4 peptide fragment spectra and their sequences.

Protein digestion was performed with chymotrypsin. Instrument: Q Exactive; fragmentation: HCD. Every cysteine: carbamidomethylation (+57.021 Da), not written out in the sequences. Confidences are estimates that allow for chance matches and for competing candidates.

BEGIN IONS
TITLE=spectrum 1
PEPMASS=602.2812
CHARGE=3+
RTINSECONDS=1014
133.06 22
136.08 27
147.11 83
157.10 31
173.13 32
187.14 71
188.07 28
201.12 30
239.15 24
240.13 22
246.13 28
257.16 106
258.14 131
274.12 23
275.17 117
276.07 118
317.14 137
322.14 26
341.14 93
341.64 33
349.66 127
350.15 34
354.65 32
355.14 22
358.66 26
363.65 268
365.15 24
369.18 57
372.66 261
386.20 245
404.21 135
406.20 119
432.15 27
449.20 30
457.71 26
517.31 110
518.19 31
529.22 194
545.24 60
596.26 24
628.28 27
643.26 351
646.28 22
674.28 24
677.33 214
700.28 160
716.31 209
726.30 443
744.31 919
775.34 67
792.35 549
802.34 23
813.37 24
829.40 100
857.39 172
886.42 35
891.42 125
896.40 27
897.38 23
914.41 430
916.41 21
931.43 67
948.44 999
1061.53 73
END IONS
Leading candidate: RCPDNTLGVDCIEQK, probability 99%
Measured neutral mass: 1803.822 Da
Order taken from the database: R1-C2, P3-D4, C11-I12
Matched peaks:
y1 147.11
internal GV 157.10
internal CI-CO 246.13
y2-H2O 257.16
y2-NH3 258.14
internal CI 274.12
y2 275.17
internal DC 276.07
b2 317.14
b5²⁺ 322.14
b6-H2O²⁺ 363.65
b6²⁺ 372.66
y3-H2O 386.20
y3 404.21
internal GVDC 432.15
b8-NH3²⁺ 449.20
b8²⁺ 457.71
internal DCIE 518.19
b4 529.22
b5 643.26
y5 677.33
a6 716.31
b6-H2O 726.30
b6 744.31
y6 792.35
a7 829.40
b7 857.39
a8 886.42
y7 891.42
b8-H2O 896.40
b8-NH3 897.38
b8 914.41
y8-NH3 931.43
y8 948.44
y9 1061.53

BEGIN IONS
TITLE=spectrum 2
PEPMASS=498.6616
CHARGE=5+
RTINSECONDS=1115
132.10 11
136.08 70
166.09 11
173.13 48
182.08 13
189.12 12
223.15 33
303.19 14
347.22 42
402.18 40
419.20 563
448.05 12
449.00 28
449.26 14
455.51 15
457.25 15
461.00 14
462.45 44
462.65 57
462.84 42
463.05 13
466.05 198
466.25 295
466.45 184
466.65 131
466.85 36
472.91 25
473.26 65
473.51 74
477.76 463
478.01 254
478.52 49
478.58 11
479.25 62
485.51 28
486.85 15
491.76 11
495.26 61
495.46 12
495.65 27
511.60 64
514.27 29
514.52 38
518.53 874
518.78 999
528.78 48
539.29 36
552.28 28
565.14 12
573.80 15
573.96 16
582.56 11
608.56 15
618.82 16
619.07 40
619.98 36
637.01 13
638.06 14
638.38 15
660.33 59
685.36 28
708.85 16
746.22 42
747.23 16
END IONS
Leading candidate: RFDPVRGEVPPRYPRDVRDY, probability 90%
Measured neutral mass: 2488.272 Da
Order taken from the database: R1-D3, P4-E8, P10-D16, V17-D19
Matched peaks:
Y immonium 136.08
y1 182.08
b3-NH3 402.18
b3 419.20
y11³⁺ 478.58
b8²⁺ 479.25
precursor-NH3⁵⁺ 495.26
precursor-NH3⁵⁺ M+1 495.46
precursor-NH3⁵⁺ M+2 495.65
y12³⁺ 511.60
b9²⁺ 528.78
y4 552.28
y10-NH3²⁺ 660.33
y11-NH3²⁺ 708.85

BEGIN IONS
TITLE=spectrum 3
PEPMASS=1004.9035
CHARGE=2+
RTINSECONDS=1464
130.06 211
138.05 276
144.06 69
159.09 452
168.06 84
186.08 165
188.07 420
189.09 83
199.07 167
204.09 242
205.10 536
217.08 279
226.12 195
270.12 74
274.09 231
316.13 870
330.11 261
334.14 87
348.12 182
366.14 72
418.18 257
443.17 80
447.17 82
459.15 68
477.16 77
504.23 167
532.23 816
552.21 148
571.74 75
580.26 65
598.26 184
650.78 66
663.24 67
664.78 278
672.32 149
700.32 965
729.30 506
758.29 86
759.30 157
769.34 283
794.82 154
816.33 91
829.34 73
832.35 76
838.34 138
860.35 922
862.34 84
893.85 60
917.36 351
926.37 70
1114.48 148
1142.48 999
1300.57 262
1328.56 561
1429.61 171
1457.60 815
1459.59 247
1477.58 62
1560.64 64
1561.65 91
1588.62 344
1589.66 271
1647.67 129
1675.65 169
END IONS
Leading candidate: TCRNPACGPQWEMSEW, probability 99%
Measured neutral mass: 2007.792 Da
Order taken from the database: T1-R3, P5-A6, P9-Q10
Matched peaks:
W immonium 159.09
internal SE-CO 189.09
internal SE-H2O 199.07
y1 205.10
internal SE 217.08
internal PQ 226.12
y2-H2O 316.13
internal EMS-H2O 330.11
y2 334.14
internal EMS 348.12
b3 418.18
internal NPAC 443.17
internal WEM 447.17
internal EMSE 477.16
a4 504.23
b4 532.23
y4 552.21
b10²⁺ 571.74
y5-H2O 663.24
b11²⁺ 664.78
a6 672.32
b6 700.32
b12²⁺ 729.30
b13²⁺ 794.82
b14-H2O²⁺ 829.34
a7 832.35
b14²⁺ 838.34
b7 860.35
b15-H2O²⁺ 893.85
b8 917.36
a10 1114.48
b10 1142.48
a11 1300.57
b11 1328.56
a12 1429.61
b12 1457.60
y12 1477.58
a13 1560.64
a13 M+1 1561.65
b13 1588.62
a14 1647.67
b14 1675.65

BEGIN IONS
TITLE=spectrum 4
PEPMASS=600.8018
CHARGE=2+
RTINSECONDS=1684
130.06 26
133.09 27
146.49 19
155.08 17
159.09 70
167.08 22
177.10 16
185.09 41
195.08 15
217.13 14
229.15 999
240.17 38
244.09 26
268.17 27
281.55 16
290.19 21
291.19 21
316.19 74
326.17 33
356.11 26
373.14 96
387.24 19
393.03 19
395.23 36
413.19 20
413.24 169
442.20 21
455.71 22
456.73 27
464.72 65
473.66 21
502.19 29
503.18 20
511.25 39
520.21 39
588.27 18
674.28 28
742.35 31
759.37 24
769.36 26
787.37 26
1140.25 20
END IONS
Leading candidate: QDEFPGIPSPL picked at isotope +1, probability 99%
Measured neutral mass: 1199.589 Da (M+1 peak)
Order taken from the database: Q1-D2, P5-G6, P10-L11
Matched peaks:
internal PG 155.08
internal PS-H2O 167.08
internal PS 185.09
y2 229.15
b2 244.09
internal PGI 268.17
y3 316.19
b3-NH3 356.11
b3 373.14
y4-H2O 395.23
y4 413.24
b4-H2O 502.19
b4-NH3 503.18
b4 520.21
b6 674.28
a7 759.37
b7-H2O 769.36
b7 787.37